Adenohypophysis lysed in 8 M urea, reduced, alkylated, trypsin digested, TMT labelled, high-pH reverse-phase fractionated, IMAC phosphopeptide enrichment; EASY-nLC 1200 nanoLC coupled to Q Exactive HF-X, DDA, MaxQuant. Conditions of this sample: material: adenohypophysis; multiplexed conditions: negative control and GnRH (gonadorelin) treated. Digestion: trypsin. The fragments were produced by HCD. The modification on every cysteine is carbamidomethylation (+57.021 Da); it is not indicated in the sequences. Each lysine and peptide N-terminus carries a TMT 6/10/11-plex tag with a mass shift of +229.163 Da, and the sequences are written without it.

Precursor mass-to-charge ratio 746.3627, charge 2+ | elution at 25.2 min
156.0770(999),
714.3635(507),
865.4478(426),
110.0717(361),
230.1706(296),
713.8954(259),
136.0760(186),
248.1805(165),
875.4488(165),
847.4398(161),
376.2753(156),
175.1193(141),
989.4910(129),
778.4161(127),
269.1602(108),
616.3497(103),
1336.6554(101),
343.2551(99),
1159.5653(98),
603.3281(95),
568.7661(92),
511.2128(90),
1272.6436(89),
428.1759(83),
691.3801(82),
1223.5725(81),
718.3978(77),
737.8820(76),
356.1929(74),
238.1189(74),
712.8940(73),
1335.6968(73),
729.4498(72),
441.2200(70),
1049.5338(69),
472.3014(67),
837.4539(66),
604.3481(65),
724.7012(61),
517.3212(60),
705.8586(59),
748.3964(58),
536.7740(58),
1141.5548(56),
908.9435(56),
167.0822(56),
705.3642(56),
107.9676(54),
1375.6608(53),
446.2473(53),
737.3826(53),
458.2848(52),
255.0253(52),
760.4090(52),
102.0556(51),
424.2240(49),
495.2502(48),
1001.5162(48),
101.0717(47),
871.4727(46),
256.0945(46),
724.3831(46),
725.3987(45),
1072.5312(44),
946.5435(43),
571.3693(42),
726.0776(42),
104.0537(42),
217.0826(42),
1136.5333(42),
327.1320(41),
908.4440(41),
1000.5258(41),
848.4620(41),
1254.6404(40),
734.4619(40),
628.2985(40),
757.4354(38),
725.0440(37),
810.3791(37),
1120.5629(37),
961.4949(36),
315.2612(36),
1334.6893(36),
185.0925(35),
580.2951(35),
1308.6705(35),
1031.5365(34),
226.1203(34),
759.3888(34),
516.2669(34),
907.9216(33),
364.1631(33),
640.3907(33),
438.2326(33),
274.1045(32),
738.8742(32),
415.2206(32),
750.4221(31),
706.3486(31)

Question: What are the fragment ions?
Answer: 156.0770 -> y1 +H | 269.1602 -> y2 +I | 356.1929 -> y3 +S | 343.2551 -> b1 +L | 472.3014 -> b2 +E | 616.3497 -> b4 +SG | 875.4488 -> b6 +MQ | 989.4910 -> b7 +N | 1136.5333 -> b8 +M[+15.9949] | 1223.5725 -> b9 +S | 1336.6554 -> b10 +I | 364.1631 -> y6-18^2 | 1072.5312 -> b8-64 | 1159.5653 -> b9-64 | 1272.6436 -> b10-64 | 315.2612 -> a1 | 961.4949 -> a7 | 714.3635 -> precursor-64^2 | 256.0945 -> internal ESG-18 | 274.1045 -> internal ESG | 101.0717 -> imm Q | 102.0556 -> imm E | 104.0537 -> imm M | 110.0717 -> imm H | 230.1706 -> intact tag

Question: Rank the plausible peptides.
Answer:
1. LESGMQNM[+15.9949]SIH, secure, 99%

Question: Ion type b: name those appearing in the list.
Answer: b1, b2, b4, b6, b7, b8, b9 and b10.

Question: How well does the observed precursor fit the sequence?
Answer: Theory gives m/z 746.3603; the error is then +3.2 ppm.

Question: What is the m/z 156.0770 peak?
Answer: The ion y1 gives the peak at m/z 156.0770; it corresponds to the last residue (H), charge 1+.